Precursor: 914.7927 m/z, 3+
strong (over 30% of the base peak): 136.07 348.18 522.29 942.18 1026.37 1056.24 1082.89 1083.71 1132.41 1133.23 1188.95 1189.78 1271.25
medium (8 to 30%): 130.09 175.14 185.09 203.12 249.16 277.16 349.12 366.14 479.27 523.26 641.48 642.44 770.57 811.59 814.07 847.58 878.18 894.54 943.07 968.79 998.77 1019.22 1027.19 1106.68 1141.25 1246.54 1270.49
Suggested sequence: TTYLVLDEADRMLDMGFEPQ[+0.9840]IRK
Certainty: 0.25
Precursor neutral mass: 2741.356 Da
Interpreted peaks: 130.09 -> y1-NH3; 136.07 -> imm(Y); 175.14 -> a2; 185.09 -> b2-H2O; 203.12 -> b2; 348.18 -> b3-H2O; 366.14 -> b3; 479.27 -> b4; 811.59 -> y13++; 847.58 -> y21+++; 968.79 -> y16++; 1026.37 -> y17++; 1082.89 -> y18++; 1106.68 -> y9; 1132.41 -> y19++; 1188.95 -> y20++; 1270.49 -> y21++

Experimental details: Sample origin: Mus musculus. Proteolysis: trypsin. The instrument in this experiment was Orbitrap Fusion; ions were fragmented by HCD. Fragment tolerance: 0.5 m/z.